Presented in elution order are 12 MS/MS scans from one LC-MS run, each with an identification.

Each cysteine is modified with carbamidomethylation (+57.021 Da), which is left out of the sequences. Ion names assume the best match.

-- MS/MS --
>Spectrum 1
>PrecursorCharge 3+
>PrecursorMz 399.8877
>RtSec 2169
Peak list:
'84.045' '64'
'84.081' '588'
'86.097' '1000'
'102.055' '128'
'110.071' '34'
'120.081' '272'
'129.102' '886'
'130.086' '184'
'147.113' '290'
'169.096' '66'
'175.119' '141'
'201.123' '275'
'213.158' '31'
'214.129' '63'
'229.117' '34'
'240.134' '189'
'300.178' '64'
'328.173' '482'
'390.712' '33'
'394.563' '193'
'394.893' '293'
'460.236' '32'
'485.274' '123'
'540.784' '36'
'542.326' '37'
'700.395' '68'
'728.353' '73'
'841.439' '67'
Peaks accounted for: 84.045 imm. E-H2O, 84.081 imm. K-NH3, 86.097 imm. L/I, 102.055 imm. E, 110.071 imm. H, 129.102 y1-H2O, 130.086 y1-NH3, 147.113 y1, 201.123 a2, 229.117 b2, 485.274 y8++, 540.784 y9-H2O++, 728.353 y6, 841.439 y7
ID: VEKLDEHTVK
Certainty: probable
Monoisotopic mass: 1196.6401 Da
Backbone bonds with an ion: 4 of 9
Order not fixed by the main ion series: V1-E2, D5-V9

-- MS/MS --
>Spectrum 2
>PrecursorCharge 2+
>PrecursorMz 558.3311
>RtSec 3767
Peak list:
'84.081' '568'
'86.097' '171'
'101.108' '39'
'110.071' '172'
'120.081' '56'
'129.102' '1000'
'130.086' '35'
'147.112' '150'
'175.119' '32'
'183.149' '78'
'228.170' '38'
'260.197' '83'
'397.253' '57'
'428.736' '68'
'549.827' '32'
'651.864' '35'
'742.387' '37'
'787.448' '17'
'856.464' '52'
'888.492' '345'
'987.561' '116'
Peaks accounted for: 84.081 imm. K-NH3, 86.097 imm. L/I, 101.108 a1, 110.071 imm. H, 129.102 y1-H2O, 130.086 y1-NH3, 147.112 y1, 228.170 b2, 260.197 y2, 397.253 y3, 428.736 b7++, 787.448 y6, 856.464 b7, 888.492 y7, 987.561 y8
ID: KVTYNIHIK
Certainty: confident
Monoisotopic mass: 1114.6499 Da
Backbone bonds with an ion: 6 of 8
Order not fixed by the main ion series: Y4-I6

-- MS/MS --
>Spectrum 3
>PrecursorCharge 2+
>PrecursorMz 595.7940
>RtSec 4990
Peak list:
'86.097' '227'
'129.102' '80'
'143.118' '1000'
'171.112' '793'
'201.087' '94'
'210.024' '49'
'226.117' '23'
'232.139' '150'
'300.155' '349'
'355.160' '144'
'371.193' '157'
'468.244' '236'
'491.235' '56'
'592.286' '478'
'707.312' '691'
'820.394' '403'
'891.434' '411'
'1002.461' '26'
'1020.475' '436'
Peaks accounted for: 86.097 imm. L/I, 143.118 a2, 171.112 b2, 201.087 int. EA, 232.139 y2, 300.155 b3, 371.193 b4, 491.235 y4, 592.286 y5, 707.312 y6, 820.394 y7, 891.434 y8, 1002.461 y9-H2O, 1020.475 y9
ID: AVEALDTCVGR
Certainty: confident
Monoisotopic mass: 1189.5761 Da
Backbone bonds with an ion: 7 of 10
Order not fixed by the main ion series: A1-V2, C8-V9, G10-R11

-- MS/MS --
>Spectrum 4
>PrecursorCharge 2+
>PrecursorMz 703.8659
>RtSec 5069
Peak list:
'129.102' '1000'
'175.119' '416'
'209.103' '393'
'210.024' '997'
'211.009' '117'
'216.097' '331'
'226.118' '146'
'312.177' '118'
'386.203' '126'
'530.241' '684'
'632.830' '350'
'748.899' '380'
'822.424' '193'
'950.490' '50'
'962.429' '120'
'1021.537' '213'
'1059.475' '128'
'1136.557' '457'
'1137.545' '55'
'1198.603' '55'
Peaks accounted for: 175.119 y1, 386.203 b4, 632.830 y10++, 950.490 y7, 1021.537 y8, 1136.557 y9
ID: AAKDAQYELIER
Certainty: confident
Monoisotopic mass: 1405.7201 Da
Backbone bonds with an ion: 5 of 11
Order not fixed by the main ion series: Q6-E11

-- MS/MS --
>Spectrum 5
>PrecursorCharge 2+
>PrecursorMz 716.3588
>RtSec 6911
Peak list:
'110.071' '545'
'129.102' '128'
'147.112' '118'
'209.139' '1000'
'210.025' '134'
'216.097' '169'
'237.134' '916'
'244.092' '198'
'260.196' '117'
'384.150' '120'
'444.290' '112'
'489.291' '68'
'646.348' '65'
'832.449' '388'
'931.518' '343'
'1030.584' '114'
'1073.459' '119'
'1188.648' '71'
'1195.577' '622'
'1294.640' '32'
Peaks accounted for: 110.071 imm. H, 129.102 y1-H2O, 147.112 y1, 209.139 a2, 237.134 b2, 260.196 y2, 1073.459 b10, 1195.577 y11, 1294.640 y12
ID: HVTDASFEADVLK
Certainty: probable
Monoisotopic mass: 1430.7042 Da
Backbone bonds with an ion: 5 of 12
Order not fixed by the main ion series: T3-D10
Looks chimeric with: NEGTVVSVSDGIVR (2+, m/z 716.37): 244.092 b2, 444.290 y4, 646.348 y6, 832.449 y8, 931.518 y9, 1030.584 y10, 1188.648 y12

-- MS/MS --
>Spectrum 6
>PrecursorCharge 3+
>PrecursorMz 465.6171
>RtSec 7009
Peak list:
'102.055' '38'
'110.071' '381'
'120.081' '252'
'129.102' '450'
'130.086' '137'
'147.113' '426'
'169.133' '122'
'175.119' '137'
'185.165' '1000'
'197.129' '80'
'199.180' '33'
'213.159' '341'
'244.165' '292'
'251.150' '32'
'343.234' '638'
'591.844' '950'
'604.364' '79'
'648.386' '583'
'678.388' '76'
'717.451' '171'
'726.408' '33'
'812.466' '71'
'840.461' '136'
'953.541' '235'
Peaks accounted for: 102.055 imm. E, 129.102 y1-H2O, 130.086 y1-NH3, 147.113 y1, 169.133 int. VP-CO, 185.165 a2, 197.129 int. VP, 213.159 b2, 343.234 y3, 591.844 y10++, 648.386 y11++, 726.408 b6, 953.541 b8
ID: VLIREDLNVPVK
Certainty: confident
Monoisotopic mass: 1393.8293 Da
Backbone bonds with an ion: 6 of 11
Order not fixed by the main ion series: I3-D6, L7-N8, P10-V11

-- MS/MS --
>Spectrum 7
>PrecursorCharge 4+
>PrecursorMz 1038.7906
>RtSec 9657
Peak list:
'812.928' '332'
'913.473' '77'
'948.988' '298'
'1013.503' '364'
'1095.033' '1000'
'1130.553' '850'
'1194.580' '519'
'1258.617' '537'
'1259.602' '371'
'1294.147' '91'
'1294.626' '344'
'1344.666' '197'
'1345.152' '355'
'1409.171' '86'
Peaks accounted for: 812.928 y14++, 913.473 y16++, 948.988 y17++, 1013.503 y18++, 1095.033 y19++, 1130.553 y20++, 1194.580 y21++, 1258.617 y22++, 1294.147 y23++, 1344.666 y24++
ID: IEKPVKVVDNTLQTAQQAYEASNPAPVRQEQPAVNYR
Certainty: probable
Monoisotopic mass: 4151.1400 Da
Backbone bonds with an ion: 10 of 36
Order not fixed by the main ion series: I1-Q13, S22-N23, P24-R37

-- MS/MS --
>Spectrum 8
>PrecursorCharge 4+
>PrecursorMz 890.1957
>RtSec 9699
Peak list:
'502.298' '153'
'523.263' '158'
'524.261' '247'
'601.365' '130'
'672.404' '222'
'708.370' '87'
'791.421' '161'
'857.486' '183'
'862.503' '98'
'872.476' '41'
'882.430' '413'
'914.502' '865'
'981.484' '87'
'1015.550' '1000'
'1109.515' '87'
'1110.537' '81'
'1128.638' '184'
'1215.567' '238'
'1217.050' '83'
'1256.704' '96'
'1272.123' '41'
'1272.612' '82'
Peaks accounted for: 502.298 y4, 601.365 y5, 672.404 y6, 708.370 b7, 857.486 y8, 914.502 y9, 1015.550 y10, 1128.638 y11, 1215.567 b22++, 1256.704 y13, 1272.123 b23++
ID: LVTEGAHPSFRPDKDFVNCMGALTGGQAVQQVK
Certainty: probable
Monoisotopic mass: 3556.7555 Da
Backbone bonds with an ion: 9 of 32
Order not fixed by the main ion series: L1-H7, P8-M20, G21-A22, G26-Q27, Q30-K33

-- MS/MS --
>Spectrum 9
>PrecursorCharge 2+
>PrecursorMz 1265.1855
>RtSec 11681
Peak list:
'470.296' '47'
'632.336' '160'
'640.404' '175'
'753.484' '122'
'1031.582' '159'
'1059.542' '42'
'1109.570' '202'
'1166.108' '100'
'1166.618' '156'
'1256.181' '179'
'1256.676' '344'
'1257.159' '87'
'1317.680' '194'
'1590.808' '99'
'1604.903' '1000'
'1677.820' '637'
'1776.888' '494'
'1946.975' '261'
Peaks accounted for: 470.296 b5, 632.336 y5, 640.404 b7, 753.484 b8, 1031.582 y9, 1109.570 y21++, 1166.108 y22++, 1166.618 y22++ isotope, 1256.181 parent-H2O++, 1256.676 parent-NH3++, 1317.680 y12, 1590.808 y14, 1677.820 y15, 1776.888 y16, 1946.975 y18
ID: VVITGLGIVSCLGNDKATVTENLR
Certainty: probable
Monoisotopic mass: 2528.3632 Da
Backbone bonds with an ion: 11 of 23
Order not fixed by the main ion series: T4-G5, C11-L12, G13-D15, K16-V19, T20-R24

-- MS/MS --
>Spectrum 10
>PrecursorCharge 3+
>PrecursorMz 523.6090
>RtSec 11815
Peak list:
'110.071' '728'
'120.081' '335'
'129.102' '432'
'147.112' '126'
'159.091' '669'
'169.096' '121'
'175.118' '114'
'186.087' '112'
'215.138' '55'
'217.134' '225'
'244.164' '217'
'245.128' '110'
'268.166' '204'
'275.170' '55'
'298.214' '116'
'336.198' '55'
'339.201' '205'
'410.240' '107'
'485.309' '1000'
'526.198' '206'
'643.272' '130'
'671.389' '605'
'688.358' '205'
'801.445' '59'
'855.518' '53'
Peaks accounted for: 129.102 y1-H2O, 147.112 y1, 159.091 imm. W, 169.096 int. PA, 268.166 int. PAV, 275.170 y2, 336.198 y5++, 339.201 int. PLQ, 410.240 int. PAVAA, 485.309 y4, 526.198 b5-H2O, 643.272 b6, 671.389 y5, 855.518 y7
ID: EMDPAVAAIWPLQK
Certainty: probable
Monoisotopic mass: 1567.8069 Da
Backbone bonds with an ion: 6 of 13
Order not fixed by the main ion series: E1-V6, A8-I9, P11-L12

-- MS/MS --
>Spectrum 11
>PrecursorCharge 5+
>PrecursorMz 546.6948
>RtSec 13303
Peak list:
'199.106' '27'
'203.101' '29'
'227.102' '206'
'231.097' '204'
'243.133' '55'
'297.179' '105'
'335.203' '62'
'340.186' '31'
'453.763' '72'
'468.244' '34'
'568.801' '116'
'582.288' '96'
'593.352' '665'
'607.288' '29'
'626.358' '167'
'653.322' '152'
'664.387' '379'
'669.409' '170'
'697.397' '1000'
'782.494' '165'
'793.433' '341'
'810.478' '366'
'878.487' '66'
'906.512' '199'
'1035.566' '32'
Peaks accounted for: 199.106 int. PE-CO, 203.101 int. TE-CO, 227.102 int. PE, 231.097 int. TE, 243.133 int. EL, 297.179 y5++, 340.186 int. LPE, 453.763 y8++, 468.244 int. PELQ, 568.801 y10++, 582.288 int. PELQN, 593.352 y5, 626.358 b6, 653.322 int. PELQNA, 664.387 y6, 697.397 b7, 793.433 y7, 810.478 b8, 906.512 y8, 1035.566 y9
ID: LRDALGALPELQNAMTELEAPHLAR
Certainty: probable
Monoisotopic mass: 2728.4330 Da
Backbone bonds with an ion: 9 of 24
Order not fixed by the main ion series: L1-G6, P9-M15, P21-R25

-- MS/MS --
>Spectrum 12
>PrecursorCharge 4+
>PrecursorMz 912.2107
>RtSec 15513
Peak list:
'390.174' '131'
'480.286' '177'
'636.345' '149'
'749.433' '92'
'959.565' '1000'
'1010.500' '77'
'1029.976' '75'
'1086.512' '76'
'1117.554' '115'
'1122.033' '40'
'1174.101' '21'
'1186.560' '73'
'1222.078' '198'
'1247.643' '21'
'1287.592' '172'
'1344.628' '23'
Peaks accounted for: 480.286 y8++, 636.345 y5, 749.433 y6, 959.565 y8, 1029.976 b17++, 1086.512 b18++, 1122.033 b19++, 1186.560 b20++, 1222.078 b21++, 1287.592 b22++
ID: MTQKPDQCLGEWIDREALAEAMIPLIGQLYR
Certainty: probable
Monoisotopic mass: 3644.8153 Da
Backbone bonds with an ion: 9 of 30
Order not fixed by the main ion series: M1-A17, P24-L25, G27-R31

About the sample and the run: Source species: Pseudomonas putida KT2440. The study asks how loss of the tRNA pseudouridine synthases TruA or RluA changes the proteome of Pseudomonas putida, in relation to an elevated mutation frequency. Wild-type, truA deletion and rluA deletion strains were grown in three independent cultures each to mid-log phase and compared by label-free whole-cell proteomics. Conditions of this sample: strain: PaW85 (KT2440 isogenic); material: whole cells; genotype: wild type; medium: M9 glucose + casamino acids; time: mid-log phase. Cleaved with trypsin. These spectra were measured on LTQ Orbitrap XL.